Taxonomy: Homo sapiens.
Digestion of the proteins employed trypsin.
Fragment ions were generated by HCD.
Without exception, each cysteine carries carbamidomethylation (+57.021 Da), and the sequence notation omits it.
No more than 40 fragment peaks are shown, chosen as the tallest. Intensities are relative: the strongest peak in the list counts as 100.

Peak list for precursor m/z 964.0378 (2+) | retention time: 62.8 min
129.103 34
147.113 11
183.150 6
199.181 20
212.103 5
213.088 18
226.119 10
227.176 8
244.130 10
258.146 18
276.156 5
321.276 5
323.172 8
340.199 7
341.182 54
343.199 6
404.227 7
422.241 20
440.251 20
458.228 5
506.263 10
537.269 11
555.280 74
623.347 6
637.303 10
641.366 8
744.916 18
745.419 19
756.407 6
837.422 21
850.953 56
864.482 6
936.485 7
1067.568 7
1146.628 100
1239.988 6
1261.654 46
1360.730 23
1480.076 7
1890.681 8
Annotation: 129.103 = y1-H2O, 147.113 = y1, 199.181 = a2, 213.088 = int PN[Deamidated], 227.176 = b2, 244.130 = int N[Deamidated]K, 258.146 = y2-H2O, 276.156 = y2, 341.182 = int PN[Deamidated]K, 343.199 = int N[Deamidated]KV, 440.251 = int PN[Deamidated]KV, 458.228 = int N[Deamidated]KVD, 506.263 = y4, 555.280 = int PN[Deamidated]KVD, 637.303 = y5, 641.366 = int PLVSLM, 744.916 = y13^2, 745.419 = y13^2+i, 837.422 = y7, 850.953 = y15^2, 936.485 = y8, 1146.628 = y10, 1261.654 = y11, 1360.730 = y12
Call: ILPN[Deamidated]KVDPLVSLMMVEK, probability 99%
Mods: deamidation on N4 | Monoisotopic mass: 1926.0570 Da | Precursor mass error: +2.1 ppm | Matched intensity: 83% | Bond coverage: 11 of 16 | Organism: Homo sapiens | Residues whose order the peaks leave open: P3-N4, P8-L9, S11-L12, M14-V15